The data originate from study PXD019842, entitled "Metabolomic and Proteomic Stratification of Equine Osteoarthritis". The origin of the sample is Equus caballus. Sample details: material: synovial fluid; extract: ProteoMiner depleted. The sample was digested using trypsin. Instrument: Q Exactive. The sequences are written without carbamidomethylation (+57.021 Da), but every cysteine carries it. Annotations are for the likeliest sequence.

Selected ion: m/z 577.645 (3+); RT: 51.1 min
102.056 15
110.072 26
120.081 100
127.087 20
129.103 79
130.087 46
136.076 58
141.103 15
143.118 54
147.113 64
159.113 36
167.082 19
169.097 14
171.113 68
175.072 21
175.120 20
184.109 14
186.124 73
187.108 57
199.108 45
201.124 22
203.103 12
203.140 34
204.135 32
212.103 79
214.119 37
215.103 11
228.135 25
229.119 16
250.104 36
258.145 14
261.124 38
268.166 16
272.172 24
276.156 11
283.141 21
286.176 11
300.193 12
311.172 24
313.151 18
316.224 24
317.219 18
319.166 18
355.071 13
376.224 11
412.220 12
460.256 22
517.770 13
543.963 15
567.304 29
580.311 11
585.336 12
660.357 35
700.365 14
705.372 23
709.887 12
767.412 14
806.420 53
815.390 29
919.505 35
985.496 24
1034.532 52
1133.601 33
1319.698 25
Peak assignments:
| m/z | ion |
|---|---|
| 129.10 | y1-H2O |
| 171.11 | a2 |
| 147.11 | y1 |
| 806.42 | y6 |
| 1034.53 | y8 |
| 130.09 | y1-NH3 |
| 199.11 | b2 |
| 660.36 | y11 2+ |
| 919.51 | y7 |
| 1133.60 | y9 |
| 567.30 | y9 2+ |
| 1319.70 | y11 |
| 311.17 | internal PNV |
| 705.37 | y5 |
| 460.26 | y7 2+ |
| 313.15 | b3 |
| 268.17 | internal VSV-H2O |
| 102.06 | Imm-E |
| 543.96 | y14 3+ |
| 258.15 | y2-H2O |
| 517.77 | y8 2+ |
| 412.22 | b4 |
| 709.89 | y12 2+ |
| 286.18 | internal VSV |
| 580.31 | b6-H2O |
| 276.16 | y2 |
Peptide: TPNVSVVDLTCRLEK (firm, 99%)
Molecular formula: C73H127N21O25S; Bonds covered: 11 of 14; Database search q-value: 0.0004; Measured neutral mass: 1729.913 Da